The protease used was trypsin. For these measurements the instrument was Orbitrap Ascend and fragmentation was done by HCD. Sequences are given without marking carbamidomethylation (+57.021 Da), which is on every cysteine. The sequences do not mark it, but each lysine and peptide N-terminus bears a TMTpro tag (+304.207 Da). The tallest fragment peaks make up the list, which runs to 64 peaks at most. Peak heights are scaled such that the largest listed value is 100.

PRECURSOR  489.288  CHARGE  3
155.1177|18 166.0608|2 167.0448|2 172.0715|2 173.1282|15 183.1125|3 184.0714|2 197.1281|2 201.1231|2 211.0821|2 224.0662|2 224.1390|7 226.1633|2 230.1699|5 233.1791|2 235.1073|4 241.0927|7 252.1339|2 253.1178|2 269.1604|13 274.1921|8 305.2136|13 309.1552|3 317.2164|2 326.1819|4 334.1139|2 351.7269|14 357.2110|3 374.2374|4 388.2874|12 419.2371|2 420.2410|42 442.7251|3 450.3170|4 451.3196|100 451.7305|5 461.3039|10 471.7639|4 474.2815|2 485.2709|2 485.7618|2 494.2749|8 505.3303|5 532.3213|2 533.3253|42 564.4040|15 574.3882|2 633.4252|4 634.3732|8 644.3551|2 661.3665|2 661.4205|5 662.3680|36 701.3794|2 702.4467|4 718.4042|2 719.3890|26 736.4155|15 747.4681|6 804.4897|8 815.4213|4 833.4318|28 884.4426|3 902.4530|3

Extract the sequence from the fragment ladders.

The neutral mass is 1464.842 Da for the 3+ precursor at m/z 489.288.

y ladder, read from the C-terminal end, beginning with water plus a proton (19.018):
y1 451.3196: +432.3018 = K(+304.21)
y2 564.4040: +113.0844 = L/I
y3 633.4252: +69.0212 = S(-18.01)
y4 747.4681: +114.0429 = N
y5 804.4897: +57.0216 = G
Delta (MH+ - last y): 661.36 = an unassigned stretch

b-ion series, N-terminus onward, starting at 1.007 (a proton):
b1 420.2410: +419.2337 = D with the terminal +304.21
b2 533.3253: +113.0843 = L/I
b3 662.3680: +129.0427 = E
b4 719.3890: +57.0210 = G
b5 833.4318: +114.0428 = N
b6 902.4530: +69.0212 = S(-18.01)
From the end of the b ladder to the whole peptide (MH+, less water): 545.39 = a gap that could be K(+304.21) + L/I

The matching sequence is DLEGNS[Dehydrated]LK, which has a calculated mass of 1464.843 Da. Caveat: nothing in these steps tells L from I.

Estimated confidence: probable, 90%
Annotation: y1 (451.3196), y1^2 (226.1633), y2 (564.4040), y3 (633.4252), y3^2 (317.2164), y4 (747.4681), y4^2 (374.2374), y5 (804.4897), b1 (420.2410), b2 (533.3253), b3 (662.3680), b4 (719.3890), b5 (833.4318), b6 (902.4530), y2-NH3^2 (274.1921), b3-H2O (644.3551), b4-H2O (701.3794), b5-H2O (815.4213), b6-H2O (884.4426), a2 (505.3303), a3 (634.3732), int S[Dehydrated]L-CO (155.1177), int NS[Dehydrated]-H2O (166.0608), int GN (172.0715), int S[Dehydrated]L (183.1125), int NS[Dehydrated] (184.0714), int GNS[Dehydrated] (241.0927), tag ion (305.2136)